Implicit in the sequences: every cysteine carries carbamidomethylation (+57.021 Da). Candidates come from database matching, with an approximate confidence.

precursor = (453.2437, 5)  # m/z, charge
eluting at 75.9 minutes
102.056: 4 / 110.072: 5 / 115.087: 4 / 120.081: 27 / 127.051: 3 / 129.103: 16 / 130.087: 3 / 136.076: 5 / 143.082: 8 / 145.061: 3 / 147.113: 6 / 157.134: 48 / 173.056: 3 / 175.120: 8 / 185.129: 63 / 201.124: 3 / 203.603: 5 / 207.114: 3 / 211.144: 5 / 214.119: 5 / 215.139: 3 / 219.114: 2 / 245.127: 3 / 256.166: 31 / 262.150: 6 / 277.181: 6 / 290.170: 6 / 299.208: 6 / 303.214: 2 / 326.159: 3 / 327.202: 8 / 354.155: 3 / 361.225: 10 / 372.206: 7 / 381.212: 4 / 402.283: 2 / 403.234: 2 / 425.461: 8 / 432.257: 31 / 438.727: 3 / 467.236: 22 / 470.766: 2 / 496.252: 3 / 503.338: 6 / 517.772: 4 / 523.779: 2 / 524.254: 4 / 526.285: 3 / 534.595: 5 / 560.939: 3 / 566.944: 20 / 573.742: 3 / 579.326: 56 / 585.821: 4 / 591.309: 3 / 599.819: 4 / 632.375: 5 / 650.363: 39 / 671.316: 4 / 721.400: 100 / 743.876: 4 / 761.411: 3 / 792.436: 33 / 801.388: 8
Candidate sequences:
1. ELKPTKPM[Oxidation]QFLGDEETVRK 0.99
Chemical formula: C99H164N26O32S; Theoretical neutral mass: 2261.1726 Da; Precursor mass error: +4.2 ppm; Intensity explained: 17%; Backbone bonds with an ion: 8 of 18; From protein: Phosphoglycerate mutase 2 (PGAM2, P15259); Precursor neutral mass: 2261.182 Da; Order taken from the database: E1-F10, E15-T16
What each peak is:
102.056: 4 a1 / 110.072: 5 n/a / 115.087: 4 n/a / 120.081: 27 F immonium / 127.051: 3 n/a / 129.103: 16 y1-H2O / 130.087: 3 y1-NH3 / 136.076: 5 n/a / 143.082: 8 n/a / 145.061: 3 n/a / 147.113: 6 y1 / 157.134: 48 n/a / 173.056: 3 n/a / 175.120: 8 n/a / 185.129: 63 n/a / 201.124: 3 n/a / 203.603: 5 n/a / 207.114: 3 n/a / 211.144: 5 n/a / 214.119: 5 n/a / 215.139: 3 a2 / 219.114: 2 n/a / 245.127: 3 n/a / 256.166: 31 n/a / 262.150: 6 n/a / 277.181: 6 n/a / 290.170: 6 n/a / 299.208: 6 n/a / 303.214: 2 y2 / 326.159: 3 n/a / 327.202: 8 n/a / 354.155: 3 n/a / 361.225: 10 n/a / 372.206: 7 y6-H2O 2+ / 381.212: 4 y6 2+ / 402.283: 2 y3 / 403.234: 2 n/a / 425.461: 8 n/a / 432.257: 31 n/a / 438.727: 3 y7 2+ / 467.236: 22 y8 2+ / 470.766: 2 n/a / 496.252: 3 n/a / 503.338: 6 n/a / 517.772: 4 n/a / 523.779: 2 y9 2+ / 524.254: 4 n/a / 526.285: 3 b9-H2O 2+ / 534.595: 5 n/a / 560.939: 3 n/a / 566.944: 20 n/a / 573.742: 3 n/a / 579.326: 56 n/a / 585.821: 4 n/a / 591.309: 3 n/a / 599.819: 4 b10-H2O 2+ / 632.375: 5 y5 / 650.363: 39 n/a / 671.316: 4 n/a / 721.400: 100 n/a / 743.876: 4 n/a / 761.411: 3 y6 / 792.436: 33 n/a / 801.388: 8 n/a

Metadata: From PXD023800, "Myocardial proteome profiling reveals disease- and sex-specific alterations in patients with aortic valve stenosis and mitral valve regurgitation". Sample: Homo sapiens. Experimental condition: run type: pooled QC; method: Q Exactive HF-X, label-free data-dependent acquisition, unfractionated. For digestion, trypsin was used. For these spectra the fragmentation method was HCD.